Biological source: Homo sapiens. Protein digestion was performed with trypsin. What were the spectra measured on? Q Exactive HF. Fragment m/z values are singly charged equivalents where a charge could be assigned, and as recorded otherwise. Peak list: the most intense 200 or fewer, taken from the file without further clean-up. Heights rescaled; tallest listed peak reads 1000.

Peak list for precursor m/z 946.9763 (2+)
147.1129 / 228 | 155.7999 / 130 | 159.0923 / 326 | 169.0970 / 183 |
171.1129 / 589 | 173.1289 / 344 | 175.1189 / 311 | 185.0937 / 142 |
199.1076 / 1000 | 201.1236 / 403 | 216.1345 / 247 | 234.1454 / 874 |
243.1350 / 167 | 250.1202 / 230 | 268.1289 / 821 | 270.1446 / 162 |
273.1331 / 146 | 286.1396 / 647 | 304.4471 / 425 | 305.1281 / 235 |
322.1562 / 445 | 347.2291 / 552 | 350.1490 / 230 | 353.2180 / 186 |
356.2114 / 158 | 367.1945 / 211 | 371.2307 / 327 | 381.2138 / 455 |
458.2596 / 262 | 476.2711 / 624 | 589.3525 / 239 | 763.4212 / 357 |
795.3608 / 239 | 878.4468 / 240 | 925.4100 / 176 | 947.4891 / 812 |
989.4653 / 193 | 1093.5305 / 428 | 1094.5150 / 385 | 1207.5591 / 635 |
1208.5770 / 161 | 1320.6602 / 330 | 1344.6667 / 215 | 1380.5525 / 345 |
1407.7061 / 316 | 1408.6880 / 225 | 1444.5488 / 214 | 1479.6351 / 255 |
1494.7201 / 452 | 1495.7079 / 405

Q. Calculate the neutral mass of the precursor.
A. Evaluating 2 × (m/z − 1.00728) gives 1891.938 Da.

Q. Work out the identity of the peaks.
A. 147.1129 [y1]; 171.1129 [a2]; 173.1289 [int. SL-CO]; 185.0937 [int. PS]; 199.1076 [b2]; 201.1236 [int. SL]; 216.1345 [y2-H2O]; 234.1454 [y2]; 243.1350 [int. IE]; 268.1289 [b3-H2O]; 286.1396 [b3]; 347.2291 [y3]; 381.2138 [b4-H2O]; 458.2596 [y4-H2O]; 476.2711 [y4]; 589.3525 [y5]; 763.4212 [y7]; 878.4468 [y8]; 989.4653 [y9-NH3]; 1093.5305 [y10]; 1320.6602 [y12]; 1407.7061 [y13]; 1494.7201 [y14]

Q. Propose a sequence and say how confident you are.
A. TPSLSSLNSQDSSIEISK
Est. probability: 0.99

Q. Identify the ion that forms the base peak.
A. The peak at m/z 199.1076 belongs to b2, i.e. the first 2 residues (TP), charge 1+.

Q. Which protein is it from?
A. Kinase D-interacting substrate of 220 kDa (KIDINS220, Q9ULH0), residues 1357 to 1374.